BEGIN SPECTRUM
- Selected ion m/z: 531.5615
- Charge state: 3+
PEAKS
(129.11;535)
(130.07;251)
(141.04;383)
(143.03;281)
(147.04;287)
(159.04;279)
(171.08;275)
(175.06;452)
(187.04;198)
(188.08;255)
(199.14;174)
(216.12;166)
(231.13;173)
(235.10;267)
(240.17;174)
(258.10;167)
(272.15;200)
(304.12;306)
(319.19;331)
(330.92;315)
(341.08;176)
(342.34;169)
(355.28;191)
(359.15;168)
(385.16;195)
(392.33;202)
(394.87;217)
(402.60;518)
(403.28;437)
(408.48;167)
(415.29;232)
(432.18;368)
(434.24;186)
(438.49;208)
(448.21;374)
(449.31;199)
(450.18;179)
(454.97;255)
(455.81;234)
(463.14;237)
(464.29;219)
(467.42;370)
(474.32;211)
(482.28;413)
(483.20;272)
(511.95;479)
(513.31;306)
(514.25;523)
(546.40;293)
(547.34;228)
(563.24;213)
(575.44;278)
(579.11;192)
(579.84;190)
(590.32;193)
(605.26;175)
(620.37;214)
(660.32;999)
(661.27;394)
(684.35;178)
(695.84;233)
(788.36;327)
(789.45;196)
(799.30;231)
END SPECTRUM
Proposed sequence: NTSTS[Phospho]PHKPDEGSR
Match confidence: 75%
Close rivals: NTS[Phospho]TSPHKPDEGSR (confidence 15%); NTST[Phospho]SPHKPDEGSR (confidence 5%)
Protein's organism: Mus musculus
Measured neutral mass: 1591.663 Da
Peak assignments (first sequence): y1 (175.06) | y3 (319.19) | y4 (448.21) | y5 (563.24) | y6 (660.32) | y7 (788.36) | y7++ (394.87) | y8++ (463.14) | y9++ (511.95) | b2 (216.12) | b7++ (403.28) | b8++ (467.42) | a2 (188.08) | y6 isotope (661.27) | y7 isotope (789.45)

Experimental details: This one is from Mus musculus. Instrument | Orbitrap Fusion Lumos. Fragments were measured at unit resolution, so match them within 0.5 m/z.